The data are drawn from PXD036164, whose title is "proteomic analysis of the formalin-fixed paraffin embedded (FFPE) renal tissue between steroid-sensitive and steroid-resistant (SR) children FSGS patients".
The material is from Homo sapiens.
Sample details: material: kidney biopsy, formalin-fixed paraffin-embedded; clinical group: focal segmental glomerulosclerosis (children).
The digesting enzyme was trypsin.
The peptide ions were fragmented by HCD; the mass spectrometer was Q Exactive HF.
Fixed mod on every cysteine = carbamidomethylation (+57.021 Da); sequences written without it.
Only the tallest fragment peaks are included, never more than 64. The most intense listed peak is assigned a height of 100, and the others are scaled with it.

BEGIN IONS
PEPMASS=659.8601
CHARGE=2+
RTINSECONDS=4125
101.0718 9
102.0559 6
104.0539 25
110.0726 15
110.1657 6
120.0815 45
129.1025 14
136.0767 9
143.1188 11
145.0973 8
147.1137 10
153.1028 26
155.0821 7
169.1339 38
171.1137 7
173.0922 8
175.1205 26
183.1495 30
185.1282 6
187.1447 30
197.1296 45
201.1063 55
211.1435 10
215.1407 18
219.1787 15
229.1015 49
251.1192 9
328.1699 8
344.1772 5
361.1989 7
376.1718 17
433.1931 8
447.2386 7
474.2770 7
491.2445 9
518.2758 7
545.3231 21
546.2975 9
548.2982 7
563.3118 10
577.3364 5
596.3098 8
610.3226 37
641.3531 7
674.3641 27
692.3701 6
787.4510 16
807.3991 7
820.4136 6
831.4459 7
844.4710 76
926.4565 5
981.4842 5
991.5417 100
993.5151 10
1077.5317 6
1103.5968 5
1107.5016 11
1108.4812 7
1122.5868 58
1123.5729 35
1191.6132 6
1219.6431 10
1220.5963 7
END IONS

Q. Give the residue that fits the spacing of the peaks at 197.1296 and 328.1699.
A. Subtraction gives 131.0403, which matches the residue mass of methionine (M) (131.0405).

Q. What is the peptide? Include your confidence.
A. VPMFGLEAIWR - 99%

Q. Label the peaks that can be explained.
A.
mz,ion
175.1205,y1
361.1989,y2
474.2770,y3
545.3231,y4
674.3641,y5
787.4510,y6
844.4710,y7
991.5417,y8
1122.5868,y9
1219.6431,y10
610.3226,y10++
197.1296,b2
328.1699,b3
344.1772,y2-NH3
169.1339,a2
143.1188,internal-GL-CO
171.1137,internal-GL
185.1282,internal-AI
201.1063,internal-PM-CO
229.1015,internal-PM
376.1718,internal-PMF
433.1931,internal-PMFG
102.0559,Imm-E
104.0539,Imm-M
120.0815,Imm-F

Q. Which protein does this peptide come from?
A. Sarcosine dehydrogenase, mitochondrial (SARDH, Q9UL12), residues 834 to 844.

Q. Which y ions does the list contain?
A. y1, y2, y3, y4, y5, y6, y7, y8, y9 and y10.

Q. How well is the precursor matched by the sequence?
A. Expected m/z 659.8525; deviation +11.6 ppm.

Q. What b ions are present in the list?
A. b2 and b3.